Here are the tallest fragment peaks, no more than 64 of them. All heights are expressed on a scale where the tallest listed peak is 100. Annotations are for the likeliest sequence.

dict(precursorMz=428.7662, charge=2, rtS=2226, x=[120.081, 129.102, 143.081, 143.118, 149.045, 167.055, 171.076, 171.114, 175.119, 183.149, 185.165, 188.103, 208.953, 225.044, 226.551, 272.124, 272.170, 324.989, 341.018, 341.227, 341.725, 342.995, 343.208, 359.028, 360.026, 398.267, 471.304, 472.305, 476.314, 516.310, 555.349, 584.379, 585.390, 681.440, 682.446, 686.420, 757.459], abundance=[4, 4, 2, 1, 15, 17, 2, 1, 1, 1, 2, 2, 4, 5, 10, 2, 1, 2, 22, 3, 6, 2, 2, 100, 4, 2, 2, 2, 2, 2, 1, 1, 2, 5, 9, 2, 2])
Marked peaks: y1 +R = 175.12; y4 +VIE = 516.31; y6 +GL = 686.42; y7 +A = 757.46; b2 +VA = 171.11; a2 = 143.12
Proposed sequence: VAGLVIER
Estimated confidence: favoured
Other contenders: VAIVGELR (outside chance)
The evidence is split between these peptides.
Measured neutral mass: 855.518 Da

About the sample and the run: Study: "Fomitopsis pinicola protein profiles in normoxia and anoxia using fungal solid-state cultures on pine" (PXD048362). Sample: Fomitopsis pinicola. Peptides were generated by digestion with trypsin. Mass spectrometer: Orbitrap Exploris 480.